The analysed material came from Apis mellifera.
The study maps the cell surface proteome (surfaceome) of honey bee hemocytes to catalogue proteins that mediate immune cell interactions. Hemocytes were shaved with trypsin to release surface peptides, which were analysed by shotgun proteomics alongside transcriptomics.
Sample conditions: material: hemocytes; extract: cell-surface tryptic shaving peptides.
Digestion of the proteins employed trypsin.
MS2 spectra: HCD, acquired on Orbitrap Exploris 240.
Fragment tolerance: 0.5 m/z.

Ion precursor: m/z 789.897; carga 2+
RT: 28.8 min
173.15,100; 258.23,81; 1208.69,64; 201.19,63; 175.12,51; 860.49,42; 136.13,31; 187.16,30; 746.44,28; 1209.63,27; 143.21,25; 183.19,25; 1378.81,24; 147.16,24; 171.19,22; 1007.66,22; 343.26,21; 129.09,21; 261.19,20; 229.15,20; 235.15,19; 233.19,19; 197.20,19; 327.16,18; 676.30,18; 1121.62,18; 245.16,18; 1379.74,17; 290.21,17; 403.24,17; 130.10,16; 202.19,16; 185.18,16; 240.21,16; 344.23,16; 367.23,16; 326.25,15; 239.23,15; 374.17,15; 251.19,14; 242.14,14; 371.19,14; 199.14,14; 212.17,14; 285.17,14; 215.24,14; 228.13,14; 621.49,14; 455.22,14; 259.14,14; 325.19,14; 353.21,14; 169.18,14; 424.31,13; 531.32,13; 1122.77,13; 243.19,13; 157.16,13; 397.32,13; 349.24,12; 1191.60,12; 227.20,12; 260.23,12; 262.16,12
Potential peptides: {"SIGLSNFNSQQIDR": 0.99}
Elemental formula: C66H107N21O24 | Matched intensity: 51% | From protein: tRNA (guanine(26)-N(2))-dimethyltransferase (LOC552018, A0A7M7GNJ2) | Neutral mass: 1577.779 Da
Fragment annotation:
* 157.16 = y1-18
* 173.15 = a2
* 175.12 = y1
* 183.19 = b2-18
* 201.19 = b2
* 240.21 = b3-18
* 258.23 = b3
* 290.21 = y2
* 343.26 = a4
* 353.21 = b4-18
* 371.19 = b4
* 403.24 = y3
* 531.32 = y4
* 746.44 = y6
* 860.49 = y7
* 1007.66 = y8
* 1121.62 = y9
* 1122.77 = y9 13C
* 1191.60 = y10-17
* 1208.69 = y10
* 1209.63 = y10 13C
* 1378.81 = y12
* 1379.74 = y12 13C